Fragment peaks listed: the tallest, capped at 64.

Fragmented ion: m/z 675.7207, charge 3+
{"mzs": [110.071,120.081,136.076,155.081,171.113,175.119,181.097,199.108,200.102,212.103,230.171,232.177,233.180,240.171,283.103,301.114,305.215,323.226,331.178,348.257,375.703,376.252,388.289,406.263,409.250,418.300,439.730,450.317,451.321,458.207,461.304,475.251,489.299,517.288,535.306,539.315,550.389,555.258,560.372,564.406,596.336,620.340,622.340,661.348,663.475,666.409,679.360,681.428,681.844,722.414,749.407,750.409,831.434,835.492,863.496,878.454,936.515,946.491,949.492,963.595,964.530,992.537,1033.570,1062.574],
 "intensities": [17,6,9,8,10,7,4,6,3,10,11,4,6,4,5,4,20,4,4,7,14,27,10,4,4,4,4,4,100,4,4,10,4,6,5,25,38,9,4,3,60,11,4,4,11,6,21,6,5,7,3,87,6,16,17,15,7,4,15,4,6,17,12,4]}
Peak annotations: 451.321 y1 +K[+304.2071], 550.389 y2 +V, 663.475 y3 +L, 406.263 b1 +[+304.2071]-T, 535.306 b2 +E, 622.340 b3 +S, 679.360 b4 +G, 878.454 b6 +AQ, 949.492 b7 +A, 1062.574 b8 +L, 661.348 b4-H2O, 171.113 internal-LG, 200.102 internal-AQ, 283.103 internal-GNE-H2O, 301.114 internal-GNE, 305.215 whole tag
Peptide call: [+304.2071]-TESGAQALGNELVK[+304.2071]
Confidence: very high, 99%
Modifications: a TMTpro tag on the N-terminus and a TMTpro tag on K14
Elemental formula: C75[13C]14H151N19[15N]4O29
Theoretical neutral mass: 2024.1399 Da
Precursor error: +0.2 ppm
Explained intensity: 34%
Backbone bonds with an ion: 10 of 13
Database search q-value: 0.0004
From protein: Dedicator of cytokinesis protein 9 (DOCK9, Q9BZ29)
Protein's organism: Homo sapiens
Neutral mass: 2024.140 Da
Stretches of unproven order: A5-Q6, G9-E11

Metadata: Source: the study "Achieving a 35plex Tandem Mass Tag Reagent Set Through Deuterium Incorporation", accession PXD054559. Organism(s): Homo sapiens. Digestion was done with trypsin. The experiment used HCD for fragmentation.